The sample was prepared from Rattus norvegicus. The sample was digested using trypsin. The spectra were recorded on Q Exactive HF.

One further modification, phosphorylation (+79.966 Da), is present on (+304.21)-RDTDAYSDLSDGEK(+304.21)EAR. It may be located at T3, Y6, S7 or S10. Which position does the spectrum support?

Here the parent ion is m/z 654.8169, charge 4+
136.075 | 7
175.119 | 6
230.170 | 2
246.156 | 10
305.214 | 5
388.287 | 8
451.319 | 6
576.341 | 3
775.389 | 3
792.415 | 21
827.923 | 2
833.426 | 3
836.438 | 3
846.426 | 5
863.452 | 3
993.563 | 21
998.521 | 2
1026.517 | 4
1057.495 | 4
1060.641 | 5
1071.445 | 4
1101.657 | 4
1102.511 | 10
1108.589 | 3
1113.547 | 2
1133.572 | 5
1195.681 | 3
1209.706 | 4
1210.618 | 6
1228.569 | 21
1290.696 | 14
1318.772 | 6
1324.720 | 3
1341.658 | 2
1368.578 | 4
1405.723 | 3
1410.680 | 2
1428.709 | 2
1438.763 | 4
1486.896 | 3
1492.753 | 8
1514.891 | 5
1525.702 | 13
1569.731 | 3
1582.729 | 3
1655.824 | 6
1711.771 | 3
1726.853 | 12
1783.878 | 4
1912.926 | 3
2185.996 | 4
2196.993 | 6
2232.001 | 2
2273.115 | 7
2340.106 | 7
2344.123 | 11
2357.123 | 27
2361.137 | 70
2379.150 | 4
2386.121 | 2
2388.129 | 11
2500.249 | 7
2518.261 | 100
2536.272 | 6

S10 is the site: (+304.21)-RDTDAYSDLS(+79.97)DGEK(+304.21)EAR. S10 accounts for b7 at 1113.547, b8 at 1228.569 and b9 at 1341.658, which S7 cannot do. S10 accounts for b6 at 1026.517, b8 at 1228.569 and b9 at 1341.658, which Y6 cannot do. The evidence from b4 at 792.415, b6 at 1026.517 and b8 at 1228.569 fits S10 and not T3.

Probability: 99%
Assigned peaks:
Imm-Y 136.075
y1 175.119
y2 246.156
intact tag 305.214
b2 576.341
b4-NH3 775.389
b4 792.415
b5-NH3 846.426
b5 863.452
y6 993.563
a6 998.521
b6 1026.517
y7 1108.589
b7 1113.547
b8 1228.569
y9-H3PO4 1290.696
b9 1341.658
y10-H3PO4 1405.723
b10-H3PO4 1410.680
y11-H3PO4 1492.753
b11-H3PO4 1525.702
b12-H3PO4 1582.729
y12-H3PO4 1655.824
b13-H3PO4 1711.771
y13-H3PO4 1726.853
b15-H3PO4 2273.115